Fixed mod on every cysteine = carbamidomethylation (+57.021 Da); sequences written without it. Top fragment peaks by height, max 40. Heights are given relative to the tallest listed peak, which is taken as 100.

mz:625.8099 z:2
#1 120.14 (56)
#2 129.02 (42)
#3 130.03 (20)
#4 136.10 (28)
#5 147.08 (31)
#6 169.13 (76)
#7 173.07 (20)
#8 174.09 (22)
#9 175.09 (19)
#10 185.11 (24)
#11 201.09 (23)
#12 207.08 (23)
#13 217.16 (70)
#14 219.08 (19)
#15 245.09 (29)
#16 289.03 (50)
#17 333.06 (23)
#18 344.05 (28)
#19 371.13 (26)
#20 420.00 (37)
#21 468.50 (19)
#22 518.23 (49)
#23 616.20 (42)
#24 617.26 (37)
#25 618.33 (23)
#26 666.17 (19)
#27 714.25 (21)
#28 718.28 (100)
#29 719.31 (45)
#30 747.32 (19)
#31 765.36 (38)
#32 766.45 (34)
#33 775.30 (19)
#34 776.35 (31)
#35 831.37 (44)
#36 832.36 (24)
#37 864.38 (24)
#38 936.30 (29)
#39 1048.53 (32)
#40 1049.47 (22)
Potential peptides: {"[+42.0106]-MDMITVGQSVK": "99%"}
Chemical formula: C52H91N13O18S2
Intensity explained: 35%
Cleavages seen: 7 of 10
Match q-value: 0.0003
Protein match: Kinesin-like protein Klp10A (Klp10A, Q960Z0)
Location: 1-11
Order not fixed by the main ion series: T5-V6, G7-Q8, S9-V10
Matched peaks: y1 at 147.08; y3 at 333.06; y5 at 518.23; y7 at 718.28; y8 at 831.37; b1 at 174.09; b2 at 289.03; b3 at 420.00; y1-H2O at 129.02; y7 13C at 719.31; y8 13C at 832.36

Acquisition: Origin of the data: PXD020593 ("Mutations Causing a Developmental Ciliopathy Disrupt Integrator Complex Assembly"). Species listed for the study: Drosophila melanogaster and Homo sapiens. Digestion was done with trypsin. Spectrometer: Orbitrap Fusion. Fragments were measured at unit resolution, so match them within 0.5 m/z.